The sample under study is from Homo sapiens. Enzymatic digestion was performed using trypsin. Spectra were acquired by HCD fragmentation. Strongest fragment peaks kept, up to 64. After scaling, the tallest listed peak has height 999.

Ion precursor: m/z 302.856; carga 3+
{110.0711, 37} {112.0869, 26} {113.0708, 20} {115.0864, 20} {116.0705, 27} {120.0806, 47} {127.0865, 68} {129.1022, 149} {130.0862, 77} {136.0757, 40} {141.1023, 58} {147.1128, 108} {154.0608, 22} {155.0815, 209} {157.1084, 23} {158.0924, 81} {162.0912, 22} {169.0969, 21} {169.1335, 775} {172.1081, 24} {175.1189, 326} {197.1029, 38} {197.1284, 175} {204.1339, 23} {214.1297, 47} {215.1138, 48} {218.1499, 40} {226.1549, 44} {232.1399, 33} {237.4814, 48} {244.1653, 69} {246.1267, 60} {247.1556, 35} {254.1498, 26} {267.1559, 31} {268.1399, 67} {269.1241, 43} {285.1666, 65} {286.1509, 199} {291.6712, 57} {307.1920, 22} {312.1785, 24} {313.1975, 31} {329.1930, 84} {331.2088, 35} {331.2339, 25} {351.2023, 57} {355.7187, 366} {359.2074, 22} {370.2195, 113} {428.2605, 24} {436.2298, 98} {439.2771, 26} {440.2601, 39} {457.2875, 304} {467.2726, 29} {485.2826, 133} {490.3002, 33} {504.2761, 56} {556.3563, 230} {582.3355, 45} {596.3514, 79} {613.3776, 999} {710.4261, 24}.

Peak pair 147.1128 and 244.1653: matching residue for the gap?
The gap equals 97.0525 and corresponds to proline (P), which has a residue mass of 97.0528.

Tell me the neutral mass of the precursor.
(m/z − 1.00728) × 3 = 905.546 Da.

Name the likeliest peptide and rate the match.
PVPGVGRPK, probability 99%

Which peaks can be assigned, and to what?
112.0869: immonium R-NH3
127.0865: internal PG-CO
129.1022: y1-H2O
130.0862: y1-NH3
147.1128: y1
155.0815: internal PG
169.1335: a2
197.1284: b2
214.1297: internal GR
226.1549: y2-H2O
237.4814: y7³⁺
244.1653: y2
254.1498: internal VPG
307.1920: y6²⁺
313.1975: internal VGR
351.2023: b4
355.7187: y7²⁺
370.2195: internal GVGR
439.2771: y4-H2O
440.2601: y4-NH3
457.2875: y4
467.2726: internal PGVGR
556.3563: y5
596.3514: y6-NH3
613.3776: y6
710.4261: y7